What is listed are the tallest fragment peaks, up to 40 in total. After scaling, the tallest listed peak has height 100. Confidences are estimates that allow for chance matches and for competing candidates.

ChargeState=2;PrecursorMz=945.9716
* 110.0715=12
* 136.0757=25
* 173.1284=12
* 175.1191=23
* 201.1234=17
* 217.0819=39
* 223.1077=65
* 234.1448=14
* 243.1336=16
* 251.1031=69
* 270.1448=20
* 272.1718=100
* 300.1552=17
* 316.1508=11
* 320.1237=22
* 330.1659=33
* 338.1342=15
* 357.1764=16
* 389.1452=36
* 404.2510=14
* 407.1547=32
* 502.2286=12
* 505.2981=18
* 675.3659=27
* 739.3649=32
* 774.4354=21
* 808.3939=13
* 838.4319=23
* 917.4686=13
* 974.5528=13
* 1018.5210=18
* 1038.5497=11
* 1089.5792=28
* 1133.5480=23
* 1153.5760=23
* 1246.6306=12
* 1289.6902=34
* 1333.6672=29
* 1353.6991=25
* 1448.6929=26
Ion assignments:
234.1448 y2 +SK
404.2510 y4 +GL
505.2981 y5 +T
739.3649 y7 +SM(ox)
838.4319 y8 +V
1038.5497 y10 +TV
1153.5760 y11 +D
1353.6991 y13 +SI
251.1031 b2 +SY
338.1342 b3 +S
675.3659 y7-CH4SO
774.4354 y8-CH4SO
974.5528 y10-CH4SO
1089.5792 y11-CH4SO
1289.6902 y13-CH4SO
320.1237 b3-H2O
407.1547 b4-H2O
223.1077 a2
316.1508 internal SID
330.1659 internal IDT
136.0757 imm. Y
Peptide call: SYSSISIDTVVSM(ox)TGLSK
Confidence in the match: 99%
Mods: oxidation on M13
Molecular formula: C80H135N19O31S
Monoisotopic mass: 1889.9292 Da
Cleavages seen: 10 of 17
From protein: COP9 signalosome complex subunit 8 (LOC118273151, A0A2H1WFL5)
Protein positions: 116-133
Organism: Spodoptera frugiperda
Order taken from the database: S1-Y2, S4-I5, S6-I7, T9-V10, S12-M13, G15-L16, S17-K18

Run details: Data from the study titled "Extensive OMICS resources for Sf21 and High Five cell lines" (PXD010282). The study covers Spodoptera frugiperda and Trichoplusia ni. Recorded for this sample: strain: Sf21; material: cells; extract: tryptic peptides, high pH reversed-phase prefractionated; method: MaxQuant Andromeda peak list, HCD FTMS. Digestion enzyme: trypsin. Fragment m/z values are singly charged equivalents where a charge could be assigned, and as recorded otherwise.